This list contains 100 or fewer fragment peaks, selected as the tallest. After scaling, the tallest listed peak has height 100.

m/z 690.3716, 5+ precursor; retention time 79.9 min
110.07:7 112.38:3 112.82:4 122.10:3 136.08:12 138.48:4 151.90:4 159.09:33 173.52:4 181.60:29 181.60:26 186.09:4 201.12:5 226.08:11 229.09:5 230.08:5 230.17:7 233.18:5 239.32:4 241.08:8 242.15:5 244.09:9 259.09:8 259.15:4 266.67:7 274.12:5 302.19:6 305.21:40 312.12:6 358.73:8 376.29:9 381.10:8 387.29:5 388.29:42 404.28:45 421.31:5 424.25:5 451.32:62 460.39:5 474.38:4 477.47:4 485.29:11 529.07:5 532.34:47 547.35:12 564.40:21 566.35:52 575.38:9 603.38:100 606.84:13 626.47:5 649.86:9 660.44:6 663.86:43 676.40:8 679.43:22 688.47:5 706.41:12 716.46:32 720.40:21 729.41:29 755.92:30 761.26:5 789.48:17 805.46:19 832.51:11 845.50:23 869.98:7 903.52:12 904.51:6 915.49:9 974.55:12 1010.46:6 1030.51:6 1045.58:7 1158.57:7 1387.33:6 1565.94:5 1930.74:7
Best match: (tmtpro)-VQALEEANNDLENK(tmtpro)IQDWYDK(tmtpro)
Probability correct: 99%
Mods: a TMTpro tag on the N-terminus, a TMTpro tag on K14 and a TMTpro tag on K21; Monoisotopic mass: 3446.8139 Da; Error: +2.2 ppm; Intensity explained: 56%; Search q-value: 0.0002; Source protein: Keratin, type I cytoskeletal 9 (KRT9, P35527); Residues: 171-191; Protein's organism: Homo sapiens; Neutral mass: 3446.822 Da; Order not fixed by the main ion series: N8-I15
Annotation:
y1 451.32
y2 566.35
y3 729.41
y4 915.49
y5 1030.51
y6 1158.57
b1 404.28
b2 532.34
b3 603.38
b4 716.46
b5 845.50
b6 974.55
b7 1045.58
a1 376.29
a3 575.38
a4 688.47
int AN 186.09
int EN-H2O 226.08
int NN 229.09
int ND 230.08
int EE-H2O 241.08
int IQ 242.15
int EN 244.09
int EE 259.09
int NK(tmtpro) 547.35
int NK(tmtpro)I 660.44
int ENK(tmtpro) 676.40
int LENK(tmtpro) 789.48
imm(Y) 136.08
imm(W) 159.09
intact tag 305.21

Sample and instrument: Sample source (organism): Mus musculus. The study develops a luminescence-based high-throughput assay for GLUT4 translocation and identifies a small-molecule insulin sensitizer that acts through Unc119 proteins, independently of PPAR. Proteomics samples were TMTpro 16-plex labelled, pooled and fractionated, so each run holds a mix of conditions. Enzyme used for proteolysis: trypsin. Instrument: Orbitrap Eclipse, HCD.